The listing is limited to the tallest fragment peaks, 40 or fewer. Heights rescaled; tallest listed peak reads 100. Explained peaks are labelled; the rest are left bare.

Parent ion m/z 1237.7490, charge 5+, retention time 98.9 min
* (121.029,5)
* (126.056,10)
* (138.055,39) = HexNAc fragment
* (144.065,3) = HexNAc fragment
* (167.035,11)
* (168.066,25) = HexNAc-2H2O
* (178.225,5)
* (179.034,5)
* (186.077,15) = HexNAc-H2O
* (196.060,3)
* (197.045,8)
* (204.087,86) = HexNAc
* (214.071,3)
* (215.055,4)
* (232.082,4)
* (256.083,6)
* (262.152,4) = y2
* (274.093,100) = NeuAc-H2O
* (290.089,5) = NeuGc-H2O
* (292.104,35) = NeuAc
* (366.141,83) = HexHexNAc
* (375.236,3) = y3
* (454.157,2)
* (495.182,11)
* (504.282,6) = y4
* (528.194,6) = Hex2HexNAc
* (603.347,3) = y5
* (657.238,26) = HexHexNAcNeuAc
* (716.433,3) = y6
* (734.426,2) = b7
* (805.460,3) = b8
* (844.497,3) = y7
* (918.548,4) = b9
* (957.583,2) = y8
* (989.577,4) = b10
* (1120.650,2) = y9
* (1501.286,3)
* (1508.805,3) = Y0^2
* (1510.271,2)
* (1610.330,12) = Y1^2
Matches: {"VVHAVEVALATFNAESNGSYLQLVEISR carrying about 3168 Da of N-glycan of unsettled composition": "fairly high"}

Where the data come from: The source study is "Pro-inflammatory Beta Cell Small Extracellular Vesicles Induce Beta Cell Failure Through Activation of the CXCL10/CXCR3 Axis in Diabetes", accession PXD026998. The sample under study is from Mus musculus. Conditions of this sample: strain: MIN6; material: small extracellular vesicles from beta cells. The proteins were cleaved with trypsin. Spectra were acquired by HCD fragmentation; the instrument was Orbitrap Fusion Lumos.